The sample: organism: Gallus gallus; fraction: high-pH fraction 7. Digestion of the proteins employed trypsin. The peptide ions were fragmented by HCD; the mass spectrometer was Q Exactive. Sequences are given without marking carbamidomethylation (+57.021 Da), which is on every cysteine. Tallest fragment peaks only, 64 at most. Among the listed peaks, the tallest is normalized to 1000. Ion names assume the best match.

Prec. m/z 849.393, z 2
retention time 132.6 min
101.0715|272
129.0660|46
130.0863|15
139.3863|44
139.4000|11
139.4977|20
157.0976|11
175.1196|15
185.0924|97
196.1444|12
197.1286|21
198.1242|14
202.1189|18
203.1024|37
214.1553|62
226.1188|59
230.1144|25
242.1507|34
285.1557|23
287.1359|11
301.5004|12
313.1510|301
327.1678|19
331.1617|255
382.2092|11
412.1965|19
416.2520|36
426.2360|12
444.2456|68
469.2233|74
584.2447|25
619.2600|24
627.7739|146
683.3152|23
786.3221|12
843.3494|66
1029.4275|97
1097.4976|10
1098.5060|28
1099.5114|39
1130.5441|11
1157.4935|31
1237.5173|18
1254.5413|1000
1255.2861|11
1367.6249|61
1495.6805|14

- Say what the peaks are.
    175.12 y1
  469.22 y3
  584.24 y4
  683.32 y5
  843.35 y6
  1029.43 y7
  1157.49 y8
  1254.54 y9
  627.77 y9²⁺
  1367.62 y10
  1495.68 y11
  203.10 b2
  331.16 b3
  444.25 b4
  1237.52 y9-NH3
  619.26 y9-NH3²⁺
  185.09 b2-H2O
  313.15 b3-H2O
  426.24 b4-H2O
  416.25 a4
  198.12 PQ-CO internal
  202.12 TQ-CO internal
  214.16 QI-CO internal
  226.12 PQ internal
  230.11 TQ internal
  242.15 QI internal
  412.20 PQW internal
  786.32 PQWCVD internal
  101.07 Imm-Q

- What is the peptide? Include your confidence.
  1. TTQIPQWCVDYMR (0.99)

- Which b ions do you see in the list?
  b2, b3 and b4.